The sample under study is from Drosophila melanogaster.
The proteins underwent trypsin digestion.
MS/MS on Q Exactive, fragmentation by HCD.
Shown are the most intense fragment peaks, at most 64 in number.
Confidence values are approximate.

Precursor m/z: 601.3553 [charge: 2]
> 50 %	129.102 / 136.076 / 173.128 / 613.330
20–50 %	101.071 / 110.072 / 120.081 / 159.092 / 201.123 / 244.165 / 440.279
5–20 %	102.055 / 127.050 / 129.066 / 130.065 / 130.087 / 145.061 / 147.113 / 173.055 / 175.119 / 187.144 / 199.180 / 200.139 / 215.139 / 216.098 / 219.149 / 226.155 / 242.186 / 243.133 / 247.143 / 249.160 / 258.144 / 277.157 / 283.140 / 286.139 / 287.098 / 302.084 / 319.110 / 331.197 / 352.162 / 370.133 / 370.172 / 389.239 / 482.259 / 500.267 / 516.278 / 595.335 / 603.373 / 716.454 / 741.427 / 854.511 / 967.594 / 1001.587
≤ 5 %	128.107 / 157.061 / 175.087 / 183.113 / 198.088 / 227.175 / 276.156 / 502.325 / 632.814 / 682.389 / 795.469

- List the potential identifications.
  #1 TVDGLLTLIEK: 0.99

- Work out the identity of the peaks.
  147.113 (y1) | 276.156 (y2) | 389.239 (y3) | 502.325 (y4) | 603.373 (y5) | 716.454 (y6) | 1001.587 (y9) | 201.123 (b2) | 129.102 (y1-H2O) | 130.087 (y1-NH3) | 258.144 (y2-H2O) | 183.113 (b2-H2O) | 173.128 (a2) | 286.139 (internal DGL) | 102.055 (Imm-E)

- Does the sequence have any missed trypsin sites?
  Missed sites: 0.

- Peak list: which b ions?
  b2.

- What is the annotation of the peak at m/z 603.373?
  The ion y5 gives the peak at m/z 603.373; it corresponds to the last 5 residues (TLIEK), charge 1+.